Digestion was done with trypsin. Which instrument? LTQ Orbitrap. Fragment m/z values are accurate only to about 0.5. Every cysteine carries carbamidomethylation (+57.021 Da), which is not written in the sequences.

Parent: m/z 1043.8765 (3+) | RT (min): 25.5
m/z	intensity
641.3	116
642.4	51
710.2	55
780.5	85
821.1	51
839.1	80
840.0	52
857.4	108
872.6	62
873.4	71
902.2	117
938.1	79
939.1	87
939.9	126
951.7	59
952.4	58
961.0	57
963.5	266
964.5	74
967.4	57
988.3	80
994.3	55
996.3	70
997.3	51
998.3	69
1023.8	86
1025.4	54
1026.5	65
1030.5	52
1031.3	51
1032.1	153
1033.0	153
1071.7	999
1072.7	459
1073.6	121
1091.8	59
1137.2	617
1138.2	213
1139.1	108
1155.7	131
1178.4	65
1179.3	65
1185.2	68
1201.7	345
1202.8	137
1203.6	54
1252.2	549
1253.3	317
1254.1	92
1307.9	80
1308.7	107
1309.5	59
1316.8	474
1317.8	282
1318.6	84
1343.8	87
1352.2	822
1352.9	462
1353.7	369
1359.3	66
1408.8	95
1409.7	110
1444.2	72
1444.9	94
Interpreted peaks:
| m/z | ion |
|---|---|
| 1071.7 | y20++ |
| 1352.2 | y25++ |
| 1137.2 | y21++ |
| 1252.2 | y23++ |
| 1316.8 | y24++ |
| 1201.7 | y22++ |
| 963.5 | y27+++ |
| 902.2 | y25+++ |
| 641.3 | y6+ |
| 857.4 | b8+ |
| 1408.8 | y26++ |
| 780.5 | y14++ |
| 988.3 | b9+ |
| 938.1 | y17++ |
| 1444.2 | y27++ |
| 642.4 | y6+ iso1 |
Candidate peptides:
1) EIAIAETEMPGLMAIREEFAASQPLKGAR (99%)
Mods: none
Formula: C136H225N37O43S2
Theoretical neutral mass: 3128.5998 Da
Precursor error: +2.5 ppm
Bonds covered: 11 of 28
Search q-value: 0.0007
Protein: Adenosylhomocysteinase (ahcY, A0A7X2HQ04)
Precursor neutral mass: 3128.608 Da
Order not shown by the fragments: E1-I2, P10-L12, M13-I15, R16-Q23, P24-R29